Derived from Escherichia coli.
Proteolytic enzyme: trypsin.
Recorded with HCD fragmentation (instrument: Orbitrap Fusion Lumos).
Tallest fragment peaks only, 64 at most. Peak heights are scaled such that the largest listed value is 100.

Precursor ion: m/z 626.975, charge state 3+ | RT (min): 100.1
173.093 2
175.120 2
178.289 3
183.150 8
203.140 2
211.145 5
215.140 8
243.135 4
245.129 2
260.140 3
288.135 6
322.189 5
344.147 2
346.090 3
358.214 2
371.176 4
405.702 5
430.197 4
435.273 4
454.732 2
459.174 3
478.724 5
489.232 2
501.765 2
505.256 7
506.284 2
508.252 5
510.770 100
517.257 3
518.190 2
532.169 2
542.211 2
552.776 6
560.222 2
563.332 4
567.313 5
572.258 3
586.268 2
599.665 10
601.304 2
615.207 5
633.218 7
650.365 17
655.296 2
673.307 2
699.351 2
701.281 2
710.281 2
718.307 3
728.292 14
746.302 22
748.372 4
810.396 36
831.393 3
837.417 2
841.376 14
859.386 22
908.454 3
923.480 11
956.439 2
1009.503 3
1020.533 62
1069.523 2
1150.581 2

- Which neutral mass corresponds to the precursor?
  Multiplying (m/z − 1.00728) by 3 gives a neutral mass of 1877.903 Da.

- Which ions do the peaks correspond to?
  y1 = 175.120 | LP-CO internal = 183.150 | LP internal = 211.145 | a2 = 260.140 | b2 = 288.135 | y2 = 322.189 | DDL internal = 344.147 | DDD internal = 346.090 | PLC(+57.02) internal = 371.176 | y6^2 = 405.702 | y3 = 435.273 | DDDL internal = 459.174 | y8-H2O^2 = 501.765 | y8^2 = 510.770 | b4 = 518.190 | WDDD internal = 532.169 | y4 = 563.332 | y9^2 = 567.313 | PLC(+57.02)SQ internal = 586.268 | b5-H2O = 615.207 | b5 = 633.218 | y5 = 650.365 | PLC(+57.02)SQI internal = 699.351 | a6 = 718.307 | b6-H2O = 728.292 | b6 = 746.302 | y6 = 810.396 | a7 = 831.393 | b7-H2O = 841.376 | b7 = 859.386 | y7 = 923.480 | b8 = 956.439 | y8 = 1020.533 | b9 = 1069.523

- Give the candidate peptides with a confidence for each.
  TWDDDLLPLC(+57.02)SQIFR
Match confidence: secure
Competing matches: nothing close

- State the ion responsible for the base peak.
  The ion at m/z 510.770 is y8^2, corresponding to the last 8 residues (PLCSQIFR), charge 2+.

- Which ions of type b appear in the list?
  b2, b4, b5, b6, b7, b8 and b9.

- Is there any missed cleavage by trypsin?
  It has none.

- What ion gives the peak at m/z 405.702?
  What appears at m/z 405.702 is y6^2, namely the last 6 residues (CSQIFR), charge 2+.